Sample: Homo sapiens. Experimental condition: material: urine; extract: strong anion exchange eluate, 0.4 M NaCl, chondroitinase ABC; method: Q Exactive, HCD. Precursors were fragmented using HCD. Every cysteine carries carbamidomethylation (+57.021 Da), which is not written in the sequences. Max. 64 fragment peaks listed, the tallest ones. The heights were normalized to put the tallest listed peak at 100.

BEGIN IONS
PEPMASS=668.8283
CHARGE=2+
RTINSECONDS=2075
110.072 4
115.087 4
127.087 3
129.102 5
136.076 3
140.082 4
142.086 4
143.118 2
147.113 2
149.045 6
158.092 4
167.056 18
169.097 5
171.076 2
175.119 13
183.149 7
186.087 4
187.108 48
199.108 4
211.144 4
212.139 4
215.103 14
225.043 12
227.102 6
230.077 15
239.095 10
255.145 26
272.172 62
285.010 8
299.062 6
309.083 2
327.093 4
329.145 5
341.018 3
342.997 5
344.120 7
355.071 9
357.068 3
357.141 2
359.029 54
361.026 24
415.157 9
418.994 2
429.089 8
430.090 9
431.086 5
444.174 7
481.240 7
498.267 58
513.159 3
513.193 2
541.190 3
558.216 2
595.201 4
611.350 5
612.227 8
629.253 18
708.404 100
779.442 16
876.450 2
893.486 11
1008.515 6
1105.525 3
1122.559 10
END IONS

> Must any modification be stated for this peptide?
No, nothing to report.

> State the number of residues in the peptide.
The peptide has 12 residues.

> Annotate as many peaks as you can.
175.119 y1, 272.172 y2, 498.267 y4, 611.350 y5, 708.404 y6, 779.442 y7, 893.486 y8, 1008.515 y9, 1122.559 y10, 215.103 b2, 329.145 b3, 444.174 b4, 558.216 b5, 629.253 b6, 158.092 y1-NH3, 255.145 y2-NH3, 481.240 y4-NH3, 876.450 y8-NH3, 1105.525 y10-NH3, 541.190 b5-NH3, 612.227 b6-NH3, 187.108 a2, 169.097 internal AP, 183.149 internal PI-CO, 186.087 internal NA, 199.108 internal PE-CO, 211.144 internal PI, 227.102 internal PE, 230.077 internal ND, 344.120 internal NDN, 415.157 internal NDNA

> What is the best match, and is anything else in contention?
DVNDNAPIPEPR (prob. 99%)

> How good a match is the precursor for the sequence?
Referenced to the computed m/z of 668.8282, the error is +0.1 ppm.

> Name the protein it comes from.
Cadherin-1 (CDH1, P12830), residues 587 to 598.